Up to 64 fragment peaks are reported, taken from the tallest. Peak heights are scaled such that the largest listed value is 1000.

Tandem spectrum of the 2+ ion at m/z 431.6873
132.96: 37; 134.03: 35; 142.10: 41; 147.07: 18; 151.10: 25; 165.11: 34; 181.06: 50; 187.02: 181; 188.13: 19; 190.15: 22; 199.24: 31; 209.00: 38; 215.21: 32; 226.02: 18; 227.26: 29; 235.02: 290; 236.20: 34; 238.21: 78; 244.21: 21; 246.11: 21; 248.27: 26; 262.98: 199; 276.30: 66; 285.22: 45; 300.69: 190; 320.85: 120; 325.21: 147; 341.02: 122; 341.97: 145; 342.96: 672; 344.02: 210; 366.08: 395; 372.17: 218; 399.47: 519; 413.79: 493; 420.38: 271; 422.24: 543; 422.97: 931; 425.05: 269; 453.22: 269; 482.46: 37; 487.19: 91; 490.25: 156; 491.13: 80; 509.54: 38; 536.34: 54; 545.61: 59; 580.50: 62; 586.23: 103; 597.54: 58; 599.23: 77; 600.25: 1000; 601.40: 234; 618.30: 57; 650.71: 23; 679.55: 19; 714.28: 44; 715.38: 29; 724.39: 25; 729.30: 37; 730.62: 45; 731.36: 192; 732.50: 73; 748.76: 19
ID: MMM(ox)QSGR(+6), 99%
Modified residues: oxidation on M3 and a heavy SILAC label on R7; Chemical formula: C25[13C]6H57N11O11S3; Theoretical neutral mass: 861.3602 Da; Precursor error: -0.2 ppm; Intensity explained: 43%; Cleavages seen: 6 of 6; Order not shown by the fragments: none
Assignments:
132.96: 37 (?); 134.03: 35 (?); 142.10: 41 (?); 147.07: 18 (?); 151.10: 25 (?); 165.11: 34 (?); 181.06: 50 (y1); 187.02: 181 (?); 188.13: 19 (?); 190.15: 22 (?); 199.24: 31 (?); 209.00: 38 (?); 215.21: 32 (?); 226.02: 18 (?); 227.26: 29 (?); 235.02: 290 (a2); 236.20: 34 (?); 238.21: 78 (y2); 244.21: 21 (?); 246.11: 21 (?); 248.27: 26 (?); 262.98: 199 (b2); 276.30: 66 (?); 285.22: 45 (?); 300.69: 190 (y5^2); 320.85: 120 (?); 325.21: 147 (y3); 341.02: 122 (?); 341.97: 145 (?); 342.96: 672 (?); 344.02: 210 (?); 366.08: 395 (y6^2); 372.17: 218 (?); 399.47: 519 (?); 413.79: 493 (?); 420.38: 271 (?); 422.24: 543 (?); 422.97: 931 (precursor-H2O^2); 425.05: 269 (?); 453.22: 269 (y4); 482.46: 37 (?); 487.19: 91 (?); 490.25: 156 (?); 491.13: 80 (?); 509.54: 38 (?); 536.34: 54 (?); 545.61: 59 (?); 580.50: 62 (?); 586.23: 103 (?); 597.54: 58 (?); 599.23: 77 (?); 600.25: 1000 (y5); 601.40: 234 (y5+i); 618.30: 57 (?); 650.71: 23 (?); 679.55: 19 (?); 714.28: 44 (y6-NH3); 715.38: 29 (?); 724.39: 25 (?); 729.30: 37 (?); 730.62: 45 (?); 731.36: 192 (y6); 732.50: 73 (y6+i); 748.76: 19 (?)

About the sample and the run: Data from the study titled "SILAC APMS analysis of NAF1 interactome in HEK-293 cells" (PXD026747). The material is from Homo sapiens. Affinity purification of GFP-tagged H/ACA RNP proteins (NAF1, NHP2, GAR1) from inducible HEK293 cells with SILAC labelling against control cells without the tagged protein. The aim is to map the interactome and the assembly intermediates of box H/ACA RNPs. Conditions of this sample: strain: Flp-In T-REx 293; material: cells; time: 3 h induction. The proteins underwent trypsin digestion. The instrument used was LTQ Orbitrap Elite. Expect fragment mass errors of up to 0.5 m/z.